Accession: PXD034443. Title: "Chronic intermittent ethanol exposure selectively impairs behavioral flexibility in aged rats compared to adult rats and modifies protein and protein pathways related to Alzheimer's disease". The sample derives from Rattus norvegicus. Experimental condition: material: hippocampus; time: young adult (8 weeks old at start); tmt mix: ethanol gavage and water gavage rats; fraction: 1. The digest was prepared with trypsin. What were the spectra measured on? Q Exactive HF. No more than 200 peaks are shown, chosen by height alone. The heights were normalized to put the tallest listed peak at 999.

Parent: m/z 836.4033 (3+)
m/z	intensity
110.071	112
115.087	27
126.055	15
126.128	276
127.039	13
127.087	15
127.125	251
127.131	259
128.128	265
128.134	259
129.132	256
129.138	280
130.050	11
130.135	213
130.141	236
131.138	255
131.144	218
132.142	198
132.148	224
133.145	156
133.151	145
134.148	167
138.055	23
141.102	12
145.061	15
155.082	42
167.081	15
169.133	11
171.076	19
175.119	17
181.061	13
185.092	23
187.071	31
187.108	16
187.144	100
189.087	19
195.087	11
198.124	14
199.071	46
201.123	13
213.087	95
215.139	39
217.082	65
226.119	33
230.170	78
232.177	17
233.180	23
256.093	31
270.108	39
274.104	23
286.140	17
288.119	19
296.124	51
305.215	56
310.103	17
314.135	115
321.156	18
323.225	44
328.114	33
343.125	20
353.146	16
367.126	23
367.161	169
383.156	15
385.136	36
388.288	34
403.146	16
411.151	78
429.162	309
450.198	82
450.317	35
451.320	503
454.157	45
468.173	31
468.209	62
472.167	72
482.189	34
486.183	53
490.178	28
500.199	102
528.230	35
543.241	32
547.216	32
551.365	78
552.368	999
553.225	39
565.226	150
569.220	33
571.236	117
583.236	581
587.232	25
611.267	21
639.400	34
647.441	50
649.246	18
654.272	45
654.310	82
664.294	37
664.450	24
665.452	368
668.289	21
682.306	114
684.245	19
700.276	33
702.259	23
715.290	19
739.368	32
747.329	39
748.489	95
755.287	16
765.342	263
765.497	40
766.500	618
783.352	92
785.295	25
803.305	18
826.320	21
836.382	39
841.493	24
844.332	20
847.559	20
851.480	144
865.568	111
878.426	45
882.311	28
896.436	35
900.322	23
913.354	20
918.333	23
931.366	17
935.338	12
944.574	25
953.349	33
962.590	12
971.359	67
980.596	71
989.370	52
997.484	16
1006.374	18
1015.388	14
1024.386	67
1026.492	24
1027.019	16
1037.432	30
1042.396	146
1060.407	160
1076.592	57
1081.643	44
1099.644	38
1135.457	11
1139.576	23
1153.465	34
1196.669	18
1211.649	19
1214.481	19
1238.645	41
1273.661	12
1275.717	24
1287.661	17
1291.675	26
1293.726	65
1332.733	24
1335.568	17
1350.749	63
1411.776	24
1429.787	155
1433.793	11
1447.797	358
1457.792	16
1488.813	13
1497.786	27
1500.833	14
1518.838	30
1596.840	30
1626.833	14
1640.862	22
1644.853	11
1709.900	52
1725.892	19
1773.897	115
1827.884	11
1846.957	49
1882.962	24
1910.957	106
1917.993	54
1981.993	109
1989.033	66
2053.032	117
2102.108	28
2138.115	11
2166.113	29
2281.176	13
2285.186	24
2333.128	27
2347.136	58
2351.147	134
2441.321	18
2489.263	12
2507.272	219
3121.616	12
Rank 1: ESEGSPDTDAAPGPDTDVTLTK[TMTpro] [99%]
Modified residues: a TMTpro tag on K22 | Chemical formula: C98[13C]7H168N24[15N]2O44 | Monoisotopic mass: 2506.1883 Da | Precursor mass error: -0.1 ppm | Species: Rattus norvegicus | Order not shown by the fragments: E1-S2, E3-G4
Assignments: tag reporter at 126.13, internal PG-CO at 127.09, tag reporter at 127.13, tag reporter at 127.13, tag reporter at 128.13, tag reporter at 128.13, tag reporter at 129.13, tag reporter at 129.14, tag reporter at 130.14, tag reporter at 130.14, tag reporter at 131.14, tag reporter at 131.14, tag reporter at 132.14, tag reporter at 132.15, tag reporter at 133.15, tag reporter at 133.15, tag reporter at 134.15, internal GS at 145.06, internal PG at 155.08, internal SP-H2O at 167.08, internal SP at 185.09, internal EG at 187.07, internal TL-CO at 187.14, a2 at 189.09, b2-H2O at 199.07, internal VT at 201.12, internal PD at 213.09, internal TL at 215.14, b2 at 217.08, internal APG at 226.12, internal SEG-H2O at 256.09, internal GPD at 270.11, internal SEG at 274.10, internal TDA at 288.12, internal PDT-H2O at 296.12, tag ion at 305.22, internal PDT at 314.14, b3-H2O at 328.11, internal PGPD at 367.16, b4-H2O at 385.14, b4 at 403.15, internal PDTD at 429.16, y1 at 451.32, internal PGPDT at 468.21, b5-H2O at 472.17, b5 at 490.18, internal PDTDA at 500.20, internal PDTDV at 528.23, y2 at 552.37, b6-H2O at 569.22, internal PDTDAA at 571.24, internal PGPDTD at 583.24, b6 at 587.23, y3-H2O at 647.44, y3 at 665.45, b7-H2O at 684.25, b7 at 702.26, y4-H2O at 748.49, y4 at 766.50, b8-H2O at 785.30, b8 at 803.31, y5-H2O at 847.56, y5 at 865.57, b9-H2O at 900.32, b9 at 918.33, y6-H2O at 962.59, b10-H2O at 971.36, y6 at 980.60, b10 at 989.37, b11-H2O at 1042.40, b11 at 1060.41, y7 at 1081.64, y8 at 1196.67, b13 at 1214.48, y9-H2O at 1275.72, y9 at 1293.73, y10-H2O at 1332.73, y10 at 1350.75, y11-H2O at 1429.79, y11 at 1447.80, y12-H2O at 1500.83, y12 at 1518.84